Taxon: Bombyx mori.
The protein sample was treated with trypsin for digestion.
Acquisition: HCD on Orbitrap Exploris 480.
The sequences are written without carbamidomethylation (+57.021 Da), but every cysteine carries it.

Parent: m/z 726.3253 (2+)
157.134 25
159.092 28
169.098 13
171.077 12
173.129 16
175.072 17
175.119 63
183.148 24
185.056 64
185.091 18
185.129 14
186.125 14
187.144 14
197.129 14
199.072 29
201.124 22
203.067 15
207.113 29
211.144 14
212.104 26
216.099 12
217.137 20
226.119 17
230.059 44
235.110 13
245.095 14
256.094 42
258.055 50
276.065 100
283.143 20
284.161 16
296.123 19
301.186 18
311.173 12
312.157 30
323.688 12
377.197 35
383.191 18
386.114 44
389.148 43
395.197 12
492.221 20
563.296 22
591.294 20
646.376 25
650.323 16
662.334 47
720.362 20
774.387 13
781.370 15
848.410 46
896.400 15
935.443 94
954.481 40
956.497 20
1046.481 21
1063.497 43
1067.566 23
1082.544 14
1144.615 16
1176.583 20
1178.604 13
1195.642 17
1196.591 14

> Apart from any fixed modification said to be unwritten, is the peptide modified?
The answer is no.

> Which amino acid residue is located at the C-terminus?
Residue: arginine (R).

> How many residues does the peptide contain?
12 amino acid residues.

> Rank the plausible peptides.
  CDLQSWAVDMAR, secure

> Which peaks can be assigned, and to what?
- 276.07: b2
- 935.44: y8
- 175.12: y1
- 258.06: b2-H2O
- 662.33: y6
- 848.41: y7
- 1063.50: y9
- 389.15: b3
- 377.20: y3
- 159.09: Imm-W
- 1046.48: y9-NH3
- 591.29: y5
- 1176.58: y10
- 492.22: y4

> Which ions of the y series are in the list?
y1, y3, y4, y5, y6, y7, y8, y9 and y10.

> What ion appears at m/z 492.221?
That's y4 at m/z 492.221, in other words the last 4 residues (DMAR), charge 1+.

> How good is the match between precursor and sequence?
By calculation the m/z is 726.3239, which means an error of +1.9 ppm.